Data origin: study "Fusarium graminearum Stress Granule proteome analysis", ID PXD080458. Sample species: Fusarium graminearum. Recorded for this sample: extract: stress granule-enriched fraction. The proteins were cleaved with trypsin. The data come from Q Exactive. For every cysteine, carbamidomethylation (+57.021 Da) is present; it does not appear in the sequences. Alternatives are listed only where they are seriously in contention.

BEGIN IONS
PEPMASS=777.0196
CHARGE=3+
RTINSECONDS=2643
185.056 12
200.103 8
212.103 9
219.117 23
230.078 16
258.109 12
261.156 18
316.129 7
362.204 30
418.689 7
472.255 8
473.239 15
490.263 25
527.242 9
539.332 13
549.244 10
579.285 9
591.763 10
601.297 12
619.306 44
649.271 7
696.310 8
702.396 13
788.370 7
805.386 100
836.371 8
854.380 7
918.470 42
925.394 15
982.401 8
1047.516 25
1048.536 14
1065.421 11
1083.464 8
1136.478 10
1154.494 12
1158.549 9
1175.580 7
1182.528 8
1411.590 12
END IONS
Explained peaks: 261.156 [y3+] | 362.204 [y4+] | 490.263 [y5+] | 619.306 [y6+] | 805.386 [y7+] | 918.470 [y8+] | 1047.516 [y9+] | 1175.580 [y10+] | 230.078 [b2+] | 649.271 [b6+] | 982.401 [b9+] | 1154.494 [b11+] | 1411.590 [b13+] | 472.255 [y5-H2O+] | 473.239 [y5-NH3+] | 601.297 [y6-H2O+] | 1158.549 [y10-NH3+] | 579.285 [y10-H2O++] | 1136.478 [b11-H2O+] | 200.103 [AQ internal] | 212.103 [NP internal] | 258.109 [QE internal] | 316.129 [WE internal] | 549.244 [PNAHE internal] | 696.310 [PNAHEF internal]
Plausible peptides:
- DNPNAHEFGTAQEIWEQTGGK	0.99
PTMs: none; Monoisotopic mass: 2328.0407 Da; Share of listed intensity explained: 74%; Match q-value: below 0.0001; From protein: Cystathionine beta-synthase (FUG_LOCUS323920, A0A4E9E9I7); Protein's organism: Gibberella zeae; Measured neutral mass: 2328.037 Da